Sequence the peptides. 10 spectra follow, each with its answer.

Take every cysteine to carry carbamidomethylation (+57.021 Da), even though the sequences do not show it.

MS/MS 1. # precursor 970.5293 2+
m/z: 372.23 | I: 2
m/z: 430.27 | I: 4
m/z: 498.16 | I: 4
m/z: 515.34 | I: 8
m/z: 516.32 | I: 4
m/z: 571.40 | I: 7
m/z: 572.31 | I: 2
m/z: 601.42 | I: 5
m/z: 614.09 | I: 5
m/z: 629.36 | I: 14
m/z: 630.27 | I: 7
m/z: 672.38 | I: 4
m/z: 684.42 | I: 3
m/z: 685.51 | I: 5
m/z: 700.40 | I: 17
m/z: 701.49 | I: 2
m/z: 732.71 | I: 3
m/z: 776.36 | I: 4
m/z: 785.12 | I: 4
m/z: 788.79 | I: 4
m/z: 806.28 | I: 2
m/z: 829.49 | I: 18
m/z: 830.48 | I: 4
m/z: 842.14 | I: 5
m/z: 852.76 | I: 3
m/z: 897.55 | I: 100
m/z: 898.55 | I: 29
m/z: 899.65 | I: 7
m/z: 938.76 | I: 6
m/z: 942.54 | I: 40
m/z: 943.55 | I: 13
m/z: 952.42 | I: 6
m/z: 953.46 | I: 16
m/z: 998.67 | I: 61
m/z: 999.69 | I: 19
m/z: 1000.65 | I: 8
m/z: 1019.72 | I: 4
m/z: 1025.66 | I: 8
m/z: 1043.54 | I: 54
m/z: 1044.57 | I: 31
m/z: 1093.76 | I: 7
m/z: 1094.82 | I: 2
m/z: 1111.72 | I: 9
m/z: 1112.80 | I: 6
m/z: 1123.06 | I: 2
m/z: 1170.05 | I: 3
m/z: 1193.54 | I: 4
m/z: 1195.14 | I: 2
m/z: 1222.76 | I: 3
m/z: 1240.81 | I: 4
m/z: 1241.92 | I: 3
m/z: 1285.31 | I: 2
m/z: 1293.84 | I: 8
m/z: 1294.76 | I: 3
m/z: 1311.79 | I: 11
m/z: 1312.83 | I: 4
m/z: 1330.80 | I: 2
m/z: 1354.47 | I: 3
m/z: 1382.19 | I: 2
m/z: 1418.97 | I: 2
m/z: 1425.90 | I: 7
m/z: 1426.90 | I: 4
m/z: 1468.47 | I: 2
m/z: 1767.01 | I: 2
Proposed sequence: (-17.03)-QFISGIAELTPDAVQVLR
Posterior probability: 0.99
Peaks accounted for:
372.23,b(3)
515.34,y(4)
516.32,b(5)
601.42,a(6)
629.36,b(6)
630.27,b(6) 13C
672.38,a(7)
685.51,y(6)
700.40,b(7)
701.49,b(7) 13C
785.12,y(15)^2
829.49,b(8)
830.48,b(8) 13C
897.55,y(8)
898.55,y(8) 13C
942.54,b(9)
943.55,b(9) 13C
998.67,y(9)
999.69,y(9) 13C
1025.66,b(10)-H2O
1043.54,b(10)
1044.57,b(10) 13C
1093.76,y(10)-H2O
1094.82,y(10)-H2O 13C
1111.72,y(10)
1112.80,y(10) 13C
1222.76,y(11)-H2O
1240.81,y(11)
1241.92,y(11) 13C
1293.84,y(12)-H2O
1311.79,y(12)
1312.83,y(12) 13C
1425.90,b(14)
1426.90,b(14) 13C

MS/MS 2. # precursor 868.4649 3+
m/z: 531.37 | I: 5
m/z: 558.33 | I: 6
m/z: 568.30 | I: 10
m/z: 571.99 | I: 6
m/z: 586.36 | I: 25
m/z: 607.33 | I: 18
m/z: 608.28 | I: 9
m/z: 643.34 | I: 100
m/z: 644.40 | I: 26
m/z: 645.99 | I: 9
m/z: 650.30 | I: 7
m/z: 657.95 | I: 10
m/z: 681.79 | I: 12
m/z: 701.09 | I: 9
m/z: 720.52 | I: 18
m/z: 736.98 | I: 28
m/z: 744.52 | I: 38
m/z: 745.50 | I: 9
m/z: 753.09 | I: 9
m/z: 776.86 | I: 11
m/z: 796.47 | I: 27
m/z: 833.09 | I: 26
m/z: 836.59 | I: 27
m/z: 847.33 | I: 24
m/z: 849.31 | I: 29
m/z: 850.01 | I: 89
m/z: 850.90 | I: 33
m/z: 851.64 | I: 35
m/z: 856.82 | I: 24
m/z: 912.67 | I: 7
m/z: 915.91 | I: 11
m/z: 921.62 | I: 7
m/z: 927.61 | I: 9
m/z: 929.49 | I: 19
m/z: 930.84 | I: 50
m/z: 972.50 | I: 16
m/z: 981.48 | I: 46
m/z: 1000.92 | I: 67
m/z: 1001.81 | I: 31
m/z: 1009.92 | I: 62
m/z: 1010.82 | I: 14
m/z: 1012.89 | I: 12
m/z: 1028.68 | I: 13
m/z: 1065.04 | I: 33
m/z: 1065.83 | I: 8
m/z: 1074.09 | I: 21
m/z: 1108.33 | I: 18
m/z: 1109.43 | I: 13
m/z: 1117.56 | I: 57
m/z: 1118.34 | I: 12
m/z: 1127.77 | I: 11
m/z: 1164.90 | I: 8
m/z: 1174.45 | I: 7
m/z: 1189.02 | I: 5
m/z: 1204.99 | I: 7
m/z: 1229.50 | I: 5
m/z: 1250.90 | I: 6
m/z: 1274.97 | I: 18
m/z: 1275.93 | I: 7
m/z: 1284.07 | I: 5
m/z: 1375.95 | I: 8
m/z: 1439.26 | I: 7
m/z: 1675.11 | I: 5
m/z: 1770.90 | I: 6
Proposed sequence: DAALSQPIPIGALATALANATPDQQR
Posterior probability: 0.90
Peaks accounted for:
558.33,a(6)
568.30,b(6)-H2O
586.36,b(6)
643.34,y(5)
644.40,y(5) 13C
736.98,b(16)-H2O^2
744.52,y(6)
745.50,y(6) 13C
796.47,b(8)
921.62,b(20)-H2O^2
929.49,y(8)
930.84,b(20)^2
981.48,b(21)^2
1009.92,y(20)^2
1108.33,y(22)-H2O^2
1117.56,y(22)^2
1164.90,y(23)-H2O^2
1675.11,b(18)

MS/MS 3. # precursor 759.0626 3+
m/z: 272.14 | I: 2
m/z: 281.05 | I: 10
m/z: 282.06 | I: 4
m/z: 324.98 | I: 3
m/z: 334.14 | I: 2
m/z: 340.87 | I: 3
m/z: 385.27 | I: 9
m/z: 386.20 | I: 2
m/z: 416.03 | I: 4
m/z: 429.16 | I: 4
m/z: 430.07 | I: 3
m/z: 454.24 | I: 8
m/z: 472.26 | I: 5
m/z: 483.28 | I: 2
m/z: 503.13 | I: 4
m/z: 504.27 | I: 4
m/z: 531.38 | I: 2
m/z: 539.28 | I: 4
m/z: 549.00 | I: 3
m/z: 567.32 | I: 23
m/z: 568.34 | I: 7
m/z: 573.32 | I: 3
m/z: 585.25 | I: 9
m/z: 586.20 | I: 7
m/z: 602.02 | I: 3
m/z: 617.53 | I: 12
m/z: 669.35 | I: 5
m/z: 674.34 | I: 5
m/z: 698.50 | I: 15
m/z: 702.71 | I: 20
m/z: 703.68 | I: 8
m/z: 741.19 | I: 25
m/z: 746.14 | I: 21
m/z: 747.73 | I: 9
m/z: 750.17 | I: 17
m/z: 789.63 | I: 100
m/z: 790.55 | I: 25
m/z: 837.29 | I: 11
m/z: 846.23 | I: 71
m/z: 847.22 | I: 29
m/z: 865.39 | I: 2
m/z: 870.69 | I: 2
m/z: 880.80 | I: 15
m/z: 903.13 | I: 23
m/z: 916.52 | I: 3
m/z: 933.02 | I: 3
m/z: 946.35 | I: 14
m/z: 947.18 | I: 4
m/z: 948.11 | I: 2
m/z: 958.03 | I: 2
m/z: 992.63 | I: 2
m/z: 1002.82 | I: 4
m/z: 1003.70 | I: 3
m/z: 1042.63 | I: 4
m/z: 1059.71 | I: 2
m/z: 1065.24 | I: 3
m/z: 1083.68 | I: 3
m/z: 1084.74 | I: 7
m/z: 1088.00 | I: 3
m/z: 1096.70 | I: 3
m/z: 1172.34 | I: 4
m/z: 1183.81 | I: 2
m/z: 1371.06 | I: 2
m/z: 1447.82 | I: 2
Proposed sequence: (-17.03)-QCLSLLSSGIHPTVISDSLHK
Posterior probability: 0.99
Peaks accounted for:
272.14,b(2)
385.27,b(3)
386.20,b(3) 13C
454.24,b(4)-H2O
472.26,b(4)
549.00,y(10)^2
567.32,b(5)-H2O
585.25,b(5)
617.53,y(11)^2
698.50,b(6)
702.71,y(13)^2
746.14,y(14)^2
789.63,y(15)^2
837.29,y(16)-H2O^2
846.23,y(16)^2
946.35,y(18)^2
1002.82,y(19)^2
1042.63,b(10)
1065.24,b(20)^2
1096.70,y(10)

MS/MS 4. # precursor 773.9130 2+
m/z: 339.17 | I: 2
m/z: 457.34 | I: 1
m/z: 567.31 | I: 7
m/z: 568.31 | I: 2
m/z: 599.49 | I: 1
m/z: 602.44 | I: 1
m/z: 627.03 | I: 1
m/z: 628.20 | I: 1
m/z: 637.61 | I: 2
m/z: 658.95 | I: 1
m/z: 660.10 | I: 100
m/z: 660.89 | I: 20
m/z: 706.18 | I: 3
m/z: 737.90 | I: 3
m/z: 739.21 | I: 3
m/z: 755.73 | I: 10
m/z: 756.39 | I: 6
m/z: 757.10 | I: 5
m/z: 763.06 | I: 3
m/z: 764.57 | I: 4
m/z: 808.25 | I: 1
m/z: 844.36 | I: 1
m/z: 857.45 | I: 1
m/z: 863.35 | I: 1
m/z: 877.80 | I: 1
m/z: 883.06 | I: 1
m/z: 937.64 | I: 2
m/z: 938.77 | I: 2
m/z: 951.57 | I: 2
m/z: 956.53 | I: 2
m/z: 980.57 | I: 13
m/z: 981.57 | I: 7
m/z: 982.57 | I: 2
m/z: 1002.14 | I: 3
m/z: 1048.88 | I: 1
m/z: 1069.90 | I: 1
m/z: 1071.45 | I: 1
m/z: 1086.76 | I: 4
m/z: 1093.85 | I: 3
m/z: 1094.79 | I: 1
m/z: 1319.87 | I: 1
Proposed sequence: DIPQLPYIEAIM(+15.99)K
Posterior probability: 0.90
Peaks accounted for:
567.31,b(5)
568.31,b(5) 13C
660.10,y(11)^2
980.57,y(8)
981.57,y(8) 13C
1093.85,y(9)
1094.79,y(9) 13C

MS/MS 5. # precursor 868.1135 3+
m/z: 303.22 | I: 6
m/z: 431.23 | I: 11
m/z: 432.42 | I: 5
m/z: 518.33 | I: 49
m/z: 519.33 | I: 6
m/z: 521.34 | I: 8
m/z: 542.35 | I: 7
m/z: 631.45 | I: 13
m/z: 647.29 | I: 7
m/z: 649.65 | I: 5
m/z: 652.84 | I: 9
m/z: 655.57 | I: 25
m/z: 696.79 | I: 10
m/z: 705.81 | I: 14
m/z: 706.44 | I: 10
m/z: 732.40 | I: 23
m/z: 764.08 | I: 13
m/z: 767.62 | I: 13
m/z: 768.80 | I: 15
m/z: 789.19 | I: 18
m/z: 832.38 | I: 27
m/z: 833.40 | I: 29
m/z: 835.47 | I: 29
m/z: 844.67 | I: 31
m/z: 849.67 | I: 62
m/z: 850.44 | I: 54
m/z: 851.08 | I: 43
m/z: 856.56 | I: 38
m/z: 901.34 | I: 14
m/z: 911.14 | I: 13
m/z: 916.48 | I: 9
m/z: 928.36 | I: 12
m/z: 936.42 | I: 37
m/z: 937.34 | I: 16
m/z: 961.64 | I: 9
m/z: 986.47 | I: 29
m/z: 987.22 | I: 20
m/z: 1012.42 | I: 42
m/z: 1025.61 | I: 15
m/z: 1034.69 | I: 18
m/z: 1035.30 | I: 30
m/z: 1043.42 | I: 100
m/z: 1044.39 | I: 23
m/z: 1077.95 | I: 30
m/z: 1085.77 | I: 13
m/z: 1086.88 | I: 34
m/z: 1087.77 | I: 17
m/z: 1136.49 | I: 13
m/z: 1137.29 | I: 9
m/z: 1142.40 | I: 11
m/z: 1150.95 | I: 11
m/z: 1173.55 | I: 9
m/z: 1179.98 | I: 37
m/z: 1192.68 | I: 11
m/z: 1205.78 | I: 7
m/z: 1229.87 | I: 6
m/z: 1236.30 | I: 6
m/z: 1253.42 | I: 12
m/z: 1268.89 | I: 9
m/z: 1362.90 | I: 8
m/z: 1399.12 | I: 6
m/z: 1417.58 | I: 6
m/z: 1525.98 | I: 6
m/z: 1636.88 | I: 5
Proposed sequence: ARPGISASIITELTDCNATLSQQR
Posterior probability: 0.90
Peaks accounted for:
303.22,y(2)
431.23,y(3)
518.33,y(4)
519.33,y(4) 13C
631.45,y(5)
655.57,b(13)^2
705.81,b(14)^2
732.40,y(6)
768.80,y(13)^2
835.47,b(9)-H2O
844.67,y(23)^3
936.42,b(18)^2
986.47,b(19)^2
1043.42,b(20)^2
1086.88,b(21)^2
1150.95,b(22)^2
1192.68,y(10)
1205.78,b(23)-H2O^2
1525.98,b(15)
1636.88,y(14)

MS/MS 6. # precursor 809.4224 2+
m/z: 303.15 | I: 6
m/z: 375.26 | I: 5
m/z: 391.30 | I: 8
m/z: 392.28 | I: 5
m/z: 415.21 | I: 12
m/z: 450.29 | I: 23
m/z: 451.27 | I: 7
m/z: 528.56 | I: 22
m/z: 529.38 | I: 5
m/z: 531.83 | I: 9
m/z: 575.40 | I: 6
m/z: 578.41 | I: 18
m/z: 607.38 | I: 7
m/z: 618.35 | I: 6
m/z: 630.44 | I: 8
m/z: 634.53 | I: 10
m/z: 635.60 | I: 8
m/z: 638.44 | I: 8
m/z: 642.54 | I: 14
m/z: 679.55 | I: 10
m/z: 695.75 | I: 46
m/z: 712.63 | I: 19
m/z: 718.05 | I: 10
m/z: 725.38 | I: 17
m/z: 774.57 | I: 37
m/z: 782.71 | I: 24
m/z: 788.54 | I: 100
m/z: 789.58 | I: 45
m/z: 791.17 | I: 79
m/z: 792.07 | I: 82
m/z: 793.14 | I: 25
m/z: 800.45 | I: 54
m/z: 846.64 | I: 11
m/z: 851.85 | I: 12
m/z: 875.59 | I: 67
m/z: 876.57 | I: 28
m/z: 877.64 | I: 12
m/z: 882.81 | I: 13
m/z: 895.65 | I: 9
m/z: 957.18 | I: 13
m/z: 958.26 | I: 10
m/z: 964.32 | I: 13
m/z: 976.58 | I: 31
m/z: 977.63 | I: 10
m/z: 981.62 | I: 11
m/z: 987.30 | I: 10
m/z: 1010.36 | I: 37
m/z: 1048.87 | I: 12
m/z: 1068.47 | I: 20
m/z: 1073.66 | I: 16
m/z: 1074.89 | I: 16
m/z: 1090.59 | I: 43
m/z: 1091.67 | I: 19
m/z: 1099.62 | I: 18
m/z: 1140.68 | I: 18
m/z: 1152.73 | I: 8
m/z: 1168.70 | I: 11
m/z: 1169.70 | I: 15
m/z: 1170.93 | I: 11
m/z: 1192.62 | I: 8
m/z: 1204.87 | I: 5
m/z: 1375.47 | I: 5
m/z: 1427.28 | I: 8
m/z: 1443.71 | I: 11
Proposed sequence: LDWLNTSPLQFQR
Posterior probability: 0.99
Peaks accounted for:
303.15,y(2)
415.21,b(3)
450.29,y(3)
451.27,y(3) 13C
578.41,y(4)
642.54,b(5)
695.75,y(11)^2
725.38,b(6)-H2O
788.54,y(6)
789.58,y(6) 13C
800.45,prec-H2O^2
875.59,y(7)
876.57,y(7) 13C
976.58,y(8)
977.63,y(8) 13C
1073.66,y(9)-NH3
1090.59,y(9)
1091.67,y(9) 13C
1140.68,a(10)
1168.70,b(10)
1443.71,b(12)

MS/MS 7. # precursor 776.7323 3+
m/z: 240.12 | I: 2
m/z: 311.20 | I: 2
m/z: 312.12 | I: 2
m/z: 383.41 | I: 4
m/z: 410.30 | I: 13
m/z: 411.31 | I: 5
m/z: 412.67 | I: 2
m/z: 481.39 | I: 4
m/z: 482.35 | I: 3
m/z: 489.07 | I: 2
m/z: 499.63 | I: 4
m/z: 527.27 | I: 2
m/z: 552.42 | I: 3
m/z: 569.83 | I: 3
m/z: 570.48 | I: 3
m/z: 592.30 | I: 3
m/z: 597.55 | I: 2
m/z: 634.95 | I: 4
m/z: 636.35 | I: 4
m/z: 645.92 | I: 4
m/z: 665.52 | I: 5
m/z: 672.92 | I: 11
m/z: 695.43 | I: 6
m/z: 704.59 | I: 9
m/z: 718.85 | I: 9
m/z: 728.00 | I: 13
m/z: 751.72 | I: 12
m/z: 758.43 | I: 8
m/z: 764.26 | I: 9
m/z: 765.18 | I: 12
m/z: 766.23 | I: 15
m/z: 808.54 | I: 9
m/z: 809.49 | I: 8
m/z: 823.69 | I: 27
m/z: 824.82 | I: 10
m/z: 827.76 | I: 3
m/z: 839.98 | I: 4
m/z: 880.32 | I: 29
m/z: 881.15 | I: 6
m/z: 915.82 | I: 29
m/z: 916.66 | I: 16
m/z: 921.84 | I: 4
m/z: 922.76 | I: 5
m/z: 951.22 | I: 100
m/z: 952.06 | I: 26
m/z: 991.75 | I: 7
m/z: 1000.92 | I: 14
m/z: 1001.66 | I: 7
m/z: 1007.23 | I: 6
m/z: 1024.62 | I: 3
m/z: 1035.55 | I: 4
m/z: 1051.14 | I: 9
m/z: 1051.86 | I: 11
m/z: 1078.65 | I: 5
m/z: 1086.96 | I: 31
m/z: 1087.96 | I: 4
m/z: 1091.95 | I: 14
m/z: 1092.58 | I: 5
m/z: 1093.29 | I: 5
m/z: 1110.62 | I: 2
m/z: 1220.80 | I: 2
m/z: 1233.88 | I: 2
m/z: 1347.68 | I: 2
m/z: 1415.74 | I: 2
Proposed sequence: GVATVAALDADAHQSLAQEYGIK
Posterior probability: 0.99
Peaks accounted for:
311.20,b(4)-H2O
410.30,b(5)-H2O
552.42,b(7)-H2O
570.48,b(7)
592.30,y(5)-NH3
665.52,b(8)-H2O
672.92,y(12)^2
704.59,b(15)^2
718.85,y(21)-H2O^3
766.23,y(14)^2
808.54,y(7)
823.69,y(15)^2
880.32,y(16)^2
915.82,y(17)^2 or b(19)-H2O^2
951.22,y(18)^2
1000.92,y(19)^2
1051.14,y(20)^2
1086.96,y(21)^2
1091.95,b(22)^2

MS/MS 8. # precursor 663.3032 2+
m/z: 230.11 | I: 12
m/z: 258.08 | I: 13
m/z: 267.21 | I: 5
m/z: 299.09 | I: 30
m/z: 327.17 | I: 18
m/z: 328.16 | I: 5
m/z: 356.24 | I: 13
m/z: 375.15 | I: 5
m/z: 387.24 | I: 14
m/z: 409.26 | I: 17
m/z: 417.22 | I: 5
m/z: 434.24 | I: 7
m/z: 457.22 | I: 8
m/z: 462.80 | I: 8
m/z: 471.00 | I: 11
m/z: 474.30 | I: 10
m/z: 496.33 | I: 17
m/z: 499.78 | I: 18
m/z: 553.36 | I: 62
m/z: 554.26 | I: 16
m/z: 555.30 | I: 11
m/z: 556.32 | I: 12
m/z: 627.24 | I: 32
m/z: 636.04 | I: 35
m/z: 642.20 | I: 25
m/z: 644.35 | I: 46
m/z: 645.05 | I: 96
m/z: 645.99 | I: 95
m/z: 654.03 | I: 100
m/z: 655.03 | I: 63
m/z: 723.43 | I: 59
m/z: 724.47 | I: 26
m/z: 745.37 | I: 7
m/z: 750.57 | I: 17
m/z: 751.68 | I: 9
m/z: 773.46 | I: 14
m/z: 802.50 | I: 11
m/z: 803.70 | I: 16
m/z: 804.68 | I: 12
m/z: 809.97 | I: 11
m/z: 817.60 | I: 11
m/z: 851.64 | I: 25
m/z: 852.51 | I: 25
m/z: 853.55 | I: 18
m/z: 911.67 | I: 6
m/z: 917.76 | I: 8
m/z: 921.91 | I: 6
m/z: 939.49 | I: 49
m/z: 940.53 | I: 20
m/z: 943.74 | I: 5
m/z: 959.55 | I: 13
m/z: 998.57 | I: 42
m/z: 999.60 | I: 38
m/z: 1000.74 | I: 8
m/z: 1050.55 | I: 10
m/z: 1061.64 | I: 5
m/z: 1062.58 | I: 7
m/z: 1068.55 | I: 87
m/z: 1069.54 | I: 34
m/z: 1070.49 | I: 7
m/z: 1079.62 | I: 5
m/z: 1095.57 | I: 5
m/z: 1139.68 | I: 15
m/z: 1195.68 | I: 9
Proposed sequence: WAESEGIGSFDK
Posterior probability: 0.99
Peaks accounted for:
230.11,a(2)
258.08,b(2)
387.24,b(3)
409.26,y(3)
457.22,b(4)-NH3
474.30,b(4)
496.33,y(4)
553.36,y(5)
554.26,y(5) 13C
654.03,prec-H2O^2
723.43,y(7)
724.47,y(7) 13C
745.37,a(7)
773.46,b(7)
852.51,y(8)
939.49,y(9)
940.53,y(9) 13C
1050.55,y(10)-H2O
1068.55,y(10)
1069.54,y(10) 13C
1139.68,y(11)

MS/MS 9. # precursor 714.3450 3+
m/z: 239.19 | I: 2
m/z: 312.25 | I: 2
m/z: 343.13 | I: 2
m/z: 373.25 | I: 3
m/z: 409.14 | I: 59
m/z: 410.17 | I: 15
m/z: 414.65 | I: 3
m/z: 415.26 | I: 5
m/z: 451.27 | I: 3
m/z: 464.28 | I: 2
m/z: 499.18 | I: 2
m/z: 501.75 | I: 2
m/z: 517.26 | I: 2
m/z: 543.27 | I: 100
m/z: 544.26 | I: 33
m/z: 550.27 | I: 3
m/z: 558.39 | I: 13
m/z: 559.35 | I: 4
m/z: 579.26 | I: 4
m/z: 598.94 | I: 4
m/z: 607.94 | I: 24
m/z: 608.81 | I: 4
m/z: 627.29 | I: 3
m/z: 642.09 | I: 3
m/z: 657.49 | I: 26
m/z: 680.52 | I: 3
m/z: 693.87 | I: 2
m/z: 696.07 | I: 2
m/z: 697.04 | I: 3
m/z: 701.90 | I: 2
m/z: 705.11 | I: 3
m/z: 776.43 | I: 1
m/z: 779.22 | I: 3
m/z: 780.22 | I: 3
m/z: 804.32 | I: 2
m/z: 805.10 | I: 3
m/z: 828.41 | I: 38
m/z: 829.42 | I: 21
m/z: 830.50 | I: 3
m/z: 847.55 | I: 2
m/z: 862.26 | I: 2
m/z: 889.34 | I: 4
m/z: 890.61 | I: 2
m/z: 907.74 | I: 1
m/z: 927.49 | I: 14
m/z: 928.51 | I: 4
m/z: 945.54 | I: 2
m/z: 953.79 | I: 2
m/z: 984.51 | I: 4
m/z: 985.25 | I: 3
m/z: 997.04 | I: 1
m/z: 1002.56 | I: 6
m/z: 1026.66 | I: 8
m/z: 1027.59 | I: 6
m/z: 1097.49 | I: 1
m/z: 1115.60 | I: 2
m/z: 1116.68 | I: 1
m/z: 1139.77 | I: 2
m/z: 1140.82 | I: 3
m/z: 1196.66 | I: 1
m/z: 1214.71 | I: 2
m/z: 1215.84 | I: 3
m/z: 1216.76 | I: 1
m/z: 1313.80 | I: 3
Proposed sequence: EACSSPEGAIIVVPEYTYR
Posterior probability: 0.90
Peaks accounted for:
343.13,b(3)-H2O
464.28,y(7)^2
517.26,b(5)-H2O
558.39,b(11)^2
598.94,b(12)-H2O^2
607.94,b(12)^2
657.49,b(13)^2
697.04,b(14)-H2O^2
828.41,y(6)
829.42,y(6) 13C
889.34,b(9)
927.49,y(7)
928.51,y(7) 13C
1002.56,b(10)
1026.66,y(8)
1027.59,y(8) 13C
1115.60,b(11)
1116.68,b(11) 13C
1214.71,b(12)
1313.80,b(13)

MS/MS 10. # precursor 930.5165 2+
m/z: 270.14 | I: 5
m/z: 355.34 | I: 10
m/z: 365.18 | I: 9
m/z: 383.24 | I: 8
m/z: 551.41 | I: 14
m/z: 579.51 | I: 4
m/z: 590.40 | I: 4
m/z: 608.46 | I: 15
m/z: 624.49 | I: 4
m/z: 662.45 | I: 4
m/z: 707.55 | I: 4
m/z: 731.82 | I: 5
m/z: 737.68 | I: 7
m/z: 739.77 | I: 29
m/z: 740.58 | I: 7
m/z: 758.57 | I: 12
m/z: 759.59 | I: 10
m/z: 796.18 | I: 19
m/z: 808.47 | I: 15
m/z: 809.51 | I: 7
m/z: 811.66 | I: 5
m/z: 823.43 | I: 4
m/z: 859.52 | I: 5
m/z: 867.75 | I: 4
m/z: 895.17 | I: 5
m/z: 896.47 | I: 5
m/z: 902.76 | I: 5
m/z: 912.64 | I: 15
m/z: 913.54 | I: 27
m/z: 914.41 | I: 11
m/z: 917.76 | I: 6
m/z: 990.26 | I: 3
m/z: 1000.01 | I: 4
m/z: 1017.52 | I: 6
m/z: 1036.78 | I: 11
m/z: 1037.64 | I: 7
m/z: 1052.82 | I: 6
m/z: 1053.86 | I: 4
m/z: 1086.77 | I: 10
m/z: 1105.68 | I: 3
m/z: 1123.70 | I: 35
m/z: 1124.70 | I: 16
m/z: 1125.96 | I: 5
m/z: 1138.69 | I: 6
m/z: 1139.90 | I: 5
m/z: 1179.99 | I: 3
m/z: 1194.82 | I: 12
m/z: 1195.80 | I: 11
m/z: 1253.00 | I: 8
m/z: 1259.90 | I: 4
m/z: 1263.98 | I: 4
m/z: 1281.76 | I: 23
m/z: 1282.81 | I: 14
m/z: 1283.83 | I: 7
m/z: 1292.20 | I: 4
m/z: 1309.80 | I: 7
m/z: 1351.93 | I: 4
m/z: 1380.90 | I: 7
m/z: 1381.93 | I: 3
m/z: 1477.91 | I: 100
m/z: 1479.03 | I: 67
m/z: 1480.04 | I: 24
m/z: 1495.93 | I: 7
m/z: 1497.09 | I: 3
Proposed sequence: IGVLPVSASLDTVGWFAK
Posterior probability: 0.99
Peaks accounted for:
270.14,b(3)
355.34,a(4)
365.18,y(3) or b(4)-H2O
383.24,b(4)
551.41,y(4)
579.51,b(6)
590.40,y(5)-H2O
608.46,y(5)
707.55,y(6)
737.68,b(8)
739.77,y(14)^2
796.18,y(15)^2
808.47,y(7)
809.51,y(7) 13C
1036.78,y(9)
1037.64,y(9) 13C
1052.82,b(11)
1053.86,b(11) 13C
1105.68,y(10)-H2O
1123.70,y(10)
1124.70,y(10) 13C
1194.82,y(11)
1195.80,y(11) 13C
1253.00,b(13)
1281.76,y(12)
1282.81,y(12) 13C
1309.80,b(14)
1380.90,y(13)
1381.93,y(13) 13C
1477.91,y(14)
1479.03,y(14) 13C
1495.93,b(15)
1497.09,b(15) 13C

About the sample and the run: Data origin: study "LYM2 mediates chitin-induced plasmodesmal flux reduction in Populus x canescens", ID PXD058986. The sample was obtained from Populus tremula x Populus alba. The enzyme used for digestion was trypsin. Recorded on LTQ Orbitrap Velos. The fragment scans are low resolution (about ±0.5 m/z).